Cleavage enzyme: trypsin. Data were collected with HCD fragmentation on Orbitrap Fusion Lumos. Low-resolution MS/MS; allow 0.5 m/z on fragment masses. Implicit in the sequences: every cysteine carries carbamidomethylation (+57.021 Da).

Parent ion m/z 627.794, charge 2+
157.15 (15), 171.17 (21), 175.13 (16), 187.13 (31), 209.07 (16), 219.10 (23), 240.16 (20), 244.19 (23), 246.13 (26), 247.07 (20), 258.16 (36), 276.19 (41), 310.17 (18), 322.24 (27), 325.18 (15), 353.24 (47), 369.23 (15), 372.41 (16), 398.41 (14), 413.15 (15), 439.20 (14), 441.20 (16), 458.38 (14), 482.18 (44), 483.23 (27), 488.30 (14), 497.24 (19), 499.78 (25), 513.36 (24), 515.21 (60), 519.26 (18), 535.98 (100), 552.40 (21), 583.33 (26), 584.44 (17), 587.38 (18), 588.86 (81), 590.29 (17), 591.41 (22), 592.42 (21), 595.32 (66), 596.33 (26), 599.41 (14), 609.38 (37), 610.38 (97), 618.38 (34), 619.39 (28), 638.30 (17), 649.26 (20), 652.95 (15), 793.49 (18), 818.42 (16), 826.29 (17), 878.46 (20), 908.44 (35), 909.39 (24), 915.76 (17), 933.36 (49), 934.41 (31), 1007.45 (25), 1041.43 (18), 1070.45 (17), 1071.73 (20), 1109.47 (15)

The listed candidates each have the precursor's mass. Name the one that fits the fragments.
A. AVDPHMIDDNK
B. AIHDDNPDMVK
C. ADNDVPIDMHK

Option: B; peptide: AIHDDNPDMVK. Per candidate, the matched b and y ions number 3 for A, 12 for B and 4 for C.

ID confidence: very strong
Peak annotations:
a2: 157.15
y2: 246.13
b3: 322.24
y9++: 535.98
b5: 552.40
p-H2O++: 618.38
b6-NH3: 649.26
y7: 818.42
b8: 878.46
y8: 933.36
y8 M+1: 934.41
y9: 1070.45